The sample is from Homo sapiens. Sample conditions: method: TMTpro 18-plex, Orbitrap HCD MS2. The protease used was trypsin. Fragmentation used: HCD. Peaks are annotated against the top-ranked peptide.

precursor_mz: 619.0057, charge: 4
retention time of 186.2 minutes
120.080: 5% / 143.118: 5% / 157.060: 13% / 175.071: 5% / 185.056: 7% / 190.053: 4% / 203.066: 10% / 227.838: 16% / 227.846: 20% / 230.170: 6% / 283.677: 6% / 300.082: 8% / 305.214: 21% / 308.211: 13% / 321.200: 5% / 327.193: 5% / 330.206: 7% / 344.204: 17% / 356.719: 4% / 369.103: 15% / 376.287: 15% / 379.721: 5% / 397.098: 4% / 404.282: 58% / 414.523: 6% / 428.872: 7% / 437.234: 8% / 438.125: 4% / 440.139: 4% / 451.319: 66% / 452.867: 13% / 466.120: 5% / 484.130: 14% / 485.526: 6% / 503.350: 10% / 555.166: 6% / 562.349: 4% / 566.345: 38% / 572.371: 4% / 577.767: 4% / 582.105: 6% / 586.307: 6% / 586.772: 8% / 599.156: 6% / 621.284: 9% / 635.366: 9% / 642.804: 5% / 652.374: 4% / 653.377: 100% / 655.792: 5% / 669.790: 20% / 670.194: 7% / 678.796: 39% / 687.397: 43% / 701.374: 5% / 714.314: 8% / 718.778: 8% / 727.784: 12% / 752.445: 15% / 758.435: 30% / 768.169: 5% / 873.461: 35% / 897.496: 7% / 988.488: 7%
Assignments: [(653.377, "y3"), (451.319, "y1"), (404.282, "b1"), (687.397, "b4-H3PO4"), (566.345, "y2"), (873.461, "b6-H3PO4"), (758.435, "b5-H3PO4"), (305.214, "whole tag"), (376.287, "a1"), (752.445, "y4"), (503.350, "b2"), (203.066, "internal SD"), (635.366, "y3-H2O"), (988.488, "b7-H3PO4"), (185.056, "internal SD-H2O"), (283.677, "y2^2"), (175.071, "internal SD-CO"), (327.193, "y3^2"), (572.371, "b3-H3PO4")]
Assignment: (tmtpro)-VVS(ph)DADDS(ph)DS(ph)DAVSDK(tmtpro) 99%
Modified residues: a TMTpro tag on the N-terminus, phosphorylation on S3, phosphorylation on S8, phosphorylation on S10 and a TMTpro tag on K16
Elemental formula: C79[13C]14H154N19[15N]4O48P3
Intensity explained: 55%
Order not fixed by the main ion series: S3-A12